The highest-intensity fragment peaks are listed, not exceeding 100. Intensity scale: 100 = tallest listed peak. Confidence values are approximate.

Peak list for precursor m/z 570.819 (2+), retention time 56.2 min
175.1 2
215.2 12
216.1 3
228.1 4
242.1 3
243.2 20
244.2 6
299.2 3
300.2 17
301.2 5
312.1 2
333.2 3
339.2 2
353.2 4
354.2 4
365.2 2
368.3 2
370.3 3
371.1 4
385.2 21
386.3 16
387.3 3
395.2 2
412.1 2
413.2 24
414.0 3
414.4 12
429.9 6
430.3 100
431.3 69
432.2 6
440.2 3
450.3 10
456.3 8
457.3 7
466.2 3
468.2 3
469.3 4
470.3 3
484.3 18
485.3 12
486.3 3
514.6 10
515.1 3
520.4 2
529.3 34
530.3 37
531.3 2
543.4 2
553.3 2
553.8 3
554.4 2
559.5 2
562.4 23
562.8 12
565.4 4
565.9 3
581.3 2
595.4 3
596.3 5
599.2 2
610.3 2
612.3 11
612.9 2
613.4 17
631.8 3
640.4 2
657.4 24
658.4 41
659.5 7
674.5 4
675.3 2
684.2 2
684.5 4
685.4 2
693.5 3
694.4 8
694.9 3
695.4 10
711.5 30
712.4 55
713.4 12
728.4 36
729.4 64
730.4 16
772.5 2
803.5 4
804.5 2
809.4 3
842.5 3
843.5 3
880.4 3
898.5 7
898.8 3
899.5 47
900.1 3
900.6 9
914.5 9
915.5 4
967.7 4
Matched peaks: 175.1: y1 +R; 333.2: y3 +AS; 430.3: y4 +P; 529.3: y5 +V; 657.4: y6 +Q; 728.4: y7 +A; 898.5: y9 +GL; 514.6: y10(2+) +E; 243.2: b2 +LE; 300.2: b3 +G; 413.2: b4 +L; 484.3: b5 +A; 612.3: b6 +Q; 711.5: b7 +V; 395.2: b4-18; 466.2: b5-18; 693.5: b7-18; 694.4: b7-17; 215.2: a2; 385.2: a4; 456.3: a5
Proposed peptides: {"LEGLAQVPASR": "secure"}
PTMs: none
Chemical formula: C49H85N15O16
Theoretical neutral mass: 1139.6299 Da
Bond coverage: 9 of 10
Observed mass: 1139.623 Da
Order not shown by the fragments: A9-S10

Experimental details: The material is from Prymnesium parvum. The sample: strain: 12B1; material: lyophilized cell pellet; extract: tryptic peptides (urea/SDS lysate). Digestion: trypsin. The measurements used Orbitrap Fusion as the mass spectrometer and CID for fragmentation. Fragment tolerance: 0.5 m/z.